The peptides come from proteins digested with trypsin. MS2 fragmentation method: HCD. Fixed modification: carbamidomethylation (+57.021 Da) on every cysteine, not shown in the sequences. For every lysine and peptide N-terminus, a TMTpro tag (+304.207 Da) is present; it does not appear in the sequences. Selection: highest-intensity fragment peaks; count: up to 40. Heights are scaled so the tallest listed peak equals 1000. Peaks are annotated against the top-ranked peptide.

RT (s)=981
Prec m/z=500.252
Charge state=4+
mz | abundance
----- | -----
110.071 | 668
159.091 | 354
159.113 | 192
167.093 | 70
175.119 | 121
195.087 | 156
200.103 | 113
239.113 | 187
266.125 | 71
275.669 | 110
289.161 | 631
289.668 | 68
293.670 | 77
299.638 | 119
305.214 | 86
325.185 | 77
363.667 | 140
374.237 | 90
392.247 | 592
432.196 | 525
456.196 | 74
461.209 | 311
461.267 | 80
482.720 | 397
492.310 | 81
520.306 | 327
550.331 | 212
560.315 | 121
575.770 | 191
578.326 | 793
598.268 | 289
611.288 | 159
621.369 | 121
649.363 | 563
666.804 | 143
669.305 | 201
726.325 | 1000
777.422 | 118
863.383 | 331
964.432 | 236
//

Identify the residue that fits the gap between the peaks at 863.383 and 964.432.
The observed gap, 101.049, agrees with the residue mass of threonine (T), 101.048.

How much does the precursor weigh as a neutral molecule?
Neutral mass = 4 × (m/z − 1.00728) = 1996.979 Da.

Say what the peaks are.
110.071	imm H
159.091	imm W
167.093	internal-HG-CO
175.119	y1
195.087	internal-HG
200.103	internal-AQ
239.113	internal-TH
266.125	internal-HGA
289.161	y3
299.638	y6^2+
305.214	cleaved tag
363.667	y8^2+
392.247	b1
432.196	y9^2+
461.209	y5
482.720	y10^2+
550.331	a2
560.315	b2-H2O
575.770	y12^2+
578.326	b2
598.268	y6
611.288	y13^2+
621.369	a3
649.363	b3
666.804	y14-NH3^2+
669.305	y7
726.325	y8
777.422	b4
863.383	y9
964.432	y10

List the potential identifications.
#1 SWAQASVTHGAHGDGGR	0.99

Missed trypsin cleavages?
Missed sites: 0.

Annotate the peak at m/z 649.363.
The signal at m/z 649.363 corresponds to b3, namely the first 3 residues (SWA), charge 1+.

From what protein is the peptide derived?
Protein PRRC2A (PRRC2A, P48634), residues 141 to 157.

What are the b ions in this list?
b1, b2, b3 and b4.